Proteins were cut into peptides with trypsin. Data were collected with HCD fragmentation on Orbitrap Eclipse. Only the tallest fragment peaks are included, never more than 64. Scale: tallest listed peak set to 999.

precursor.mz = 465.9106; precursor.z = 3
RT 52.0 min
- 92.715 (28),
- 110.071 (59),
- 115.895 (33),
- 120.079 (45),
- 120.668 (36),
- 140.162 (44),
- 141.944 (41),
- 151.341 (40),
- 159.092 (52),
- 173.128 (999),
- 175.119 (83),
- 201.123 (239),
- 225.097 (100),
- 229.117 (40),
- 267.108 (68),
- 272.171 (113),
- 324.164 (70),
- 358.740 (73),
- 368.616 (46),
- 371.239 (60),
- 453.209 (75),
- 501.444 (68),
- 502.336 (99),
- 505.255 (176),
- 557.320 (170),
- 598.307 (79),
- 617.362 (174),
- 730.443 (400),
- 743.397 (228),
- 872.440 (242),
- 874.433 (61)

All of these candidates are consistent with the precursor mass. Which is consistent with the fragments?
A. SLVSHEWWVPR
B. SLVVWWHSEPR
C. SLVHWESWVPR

Candidate A: SLVSHEWWVPR.

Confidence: very high
Annotation: 175.119 y1; 272.171 y2; 371.239 y3; 557.320 y4; 743.397 y5; 872.440 y6; 505.255 y7²⁺; 598.307 y9²⁺; 201.123 b2; 173.128 a2; 225.097 internal SH; 267.108 internal HE; 324.164 internal VSH; 453.209 internal VSHE; 110.071 imm H; 159.092 imm W